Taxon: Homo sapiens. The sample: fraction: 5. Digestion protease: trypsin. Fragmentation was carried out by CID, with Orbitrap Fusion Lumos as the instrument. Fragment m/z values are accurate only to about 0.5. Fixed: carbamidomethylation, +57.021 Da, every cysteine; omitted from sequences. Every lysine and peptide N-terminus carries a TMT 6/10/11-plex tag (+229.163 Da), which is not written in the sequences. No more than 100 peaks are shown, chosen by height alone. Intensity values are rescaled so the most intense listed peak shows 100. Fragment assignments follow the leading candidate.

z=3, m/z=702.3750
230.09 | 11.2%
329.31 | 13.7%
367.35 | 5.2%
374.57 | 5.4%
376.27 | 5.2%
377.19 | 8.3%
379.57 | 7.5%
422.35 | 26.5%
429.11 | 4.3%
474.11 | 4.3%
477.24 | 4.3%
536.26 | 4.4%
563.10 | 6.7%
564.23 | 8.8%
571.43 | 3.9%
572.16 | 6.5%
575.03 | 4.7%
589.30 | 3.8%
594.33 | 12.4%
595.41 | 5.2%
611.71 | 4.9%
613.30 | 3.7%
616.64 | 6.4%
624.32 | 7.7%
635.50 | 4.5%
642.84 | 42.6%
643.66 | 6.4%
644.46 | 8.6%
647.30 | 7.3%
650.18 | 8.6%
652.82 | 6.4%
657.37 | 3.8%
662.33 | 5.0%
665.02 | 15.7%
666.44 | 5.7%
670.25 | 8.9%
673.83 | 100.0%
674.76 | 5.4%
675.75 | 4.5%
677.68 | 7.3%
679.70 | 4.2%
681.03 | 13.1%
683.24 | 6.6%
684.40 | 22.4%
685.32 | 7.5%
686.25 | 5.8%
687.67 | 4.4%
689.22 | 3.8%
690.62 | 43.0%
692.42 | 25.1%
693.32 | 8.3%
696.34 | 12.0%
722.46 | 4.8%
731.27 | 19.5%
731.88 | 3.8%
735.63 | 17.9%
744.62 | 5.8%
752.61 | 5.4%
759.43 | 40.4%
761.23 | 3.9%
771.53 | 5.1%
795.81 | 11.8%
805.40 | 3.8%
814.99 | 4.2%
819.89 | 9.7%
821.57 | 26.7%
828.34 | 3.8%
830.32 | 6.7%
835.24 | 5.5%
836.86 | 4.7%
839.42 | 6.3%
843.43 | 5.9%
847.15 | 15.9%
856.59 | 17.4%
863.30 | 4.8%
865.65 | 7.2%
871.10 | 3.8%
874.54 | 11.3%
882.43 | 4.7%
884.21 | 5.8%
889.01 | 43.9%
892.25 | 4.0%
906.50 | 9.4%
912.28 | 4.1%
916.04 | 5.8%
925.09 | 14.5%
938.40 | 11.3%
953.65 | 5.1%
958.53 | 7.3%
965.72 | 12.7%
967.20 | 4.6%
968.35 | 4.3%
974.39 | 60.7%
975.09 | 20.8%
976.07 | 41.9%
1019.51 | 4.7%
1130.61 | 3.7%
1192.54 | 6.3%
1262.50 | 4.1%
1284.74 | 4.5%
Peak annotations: nothing assigned
Assignment: unassigned
Precursor neutral mass: 2104.103 Da